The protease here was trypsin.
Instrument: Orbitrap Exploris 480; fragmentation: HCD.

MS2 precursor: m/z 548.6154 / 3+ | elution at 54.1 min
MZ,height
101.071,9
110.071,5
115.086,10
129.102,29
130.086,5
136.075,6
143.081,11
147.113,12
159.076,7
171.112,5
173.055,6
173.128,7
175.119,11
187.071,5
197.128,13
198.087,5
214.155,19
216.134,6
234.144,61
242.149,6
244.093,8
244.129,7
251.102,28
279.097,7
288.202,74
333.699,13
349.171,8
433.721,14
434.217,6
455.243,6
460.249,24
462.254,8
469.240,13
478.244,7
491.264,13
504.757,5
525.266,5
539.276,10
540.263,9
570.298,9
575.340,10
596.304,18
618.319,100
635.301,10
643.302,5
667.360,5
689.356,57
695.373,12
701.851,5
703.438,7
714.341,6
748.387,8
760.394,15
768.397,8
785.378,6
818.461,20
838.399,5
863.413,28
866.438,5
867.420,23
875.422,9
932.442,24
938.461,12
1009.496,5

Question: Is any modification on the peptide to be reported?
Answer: No, none to report.

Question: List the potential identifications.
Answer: QLGKDAVGDAAASGDLR
Confidence in the match: confident

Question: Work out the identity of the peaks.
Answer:
a1 101.071
internal-AA-CO 115.086
internal-AA 143.081
internal-AS 159.076
internal-LG 171.112
internal-GD 173.055
y1 175.119
internal-DA 187.071
a2 214.155
internal-KD-CO 216.134
b2 242.149
internal-GDA 244.093
internal-KD 244.129
y2 288.202
b9-H2O++ 433.721
b9-NH3++ 434.217
y4 460.249
b10-H2O++ 469.240
b10++ 478.244
b11-H2O++ 504.757
b5-NH3 525.266
b6-NH3 596.304
y6 618.319
y7 689.356
b7-NH3 695.373
y15++ 701.851
y8 760.394
b9-H2O 866.438
b9-NH3 867.420
y9 875.422
y10 932.442
b10-NH3 938.461
b11-NH3 1009.496
Further peaks fit a co-eluting peptide: DYDKLIDSK (2+), giving y1 147.113, y2 234.144, b2 279.097, y3 349.171, y4 462.254, y5 575.340, b5 635.301, b6 748.387, y7 818.461, b7 863.413